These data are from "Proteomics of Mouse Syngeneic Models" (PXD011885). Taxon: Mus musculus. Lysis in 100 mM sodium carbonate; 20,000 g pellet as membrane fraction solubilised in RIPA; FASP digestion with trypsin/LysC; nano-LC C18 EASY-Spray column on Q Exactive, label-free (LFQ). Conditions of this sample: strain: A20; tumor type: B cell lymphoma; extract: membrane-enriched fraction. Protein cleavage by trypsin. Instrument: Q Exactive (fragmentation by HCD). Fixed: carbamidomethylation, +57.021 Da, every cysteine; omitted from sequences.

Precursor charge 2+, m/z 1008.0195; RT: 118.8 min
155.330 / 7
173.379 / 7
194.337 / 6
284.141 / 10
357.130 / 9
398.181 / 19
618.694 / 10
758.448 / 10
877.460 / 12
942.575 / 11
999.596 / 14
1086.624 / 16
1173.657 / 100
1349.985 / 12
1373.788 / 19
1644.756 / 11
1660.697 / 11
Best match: EDPWNSISSGALTGAVLAAR [good]
Mods: none
Elemental formula: C87H139N25O30
Calculated monoisotopic mass: 2014.0120 Da
Precursor error: +6.2 ppm
Bonds covered: 6 of 19
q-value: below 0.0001
From protein: Mitochondrial import inner membrane translocase subunit Tim17-B (Timm17b, Q9Z0V7)
Species: Mus musculus
Observed mass: 2014.024 Da
Ion assignments: y8 758.448; y10 942.575; y11 999.596; y12 1086.624; y13 1173.657; y15 1373.788; y18-17^2 877.460; internal-PW 284.141; internal-PWN 398.181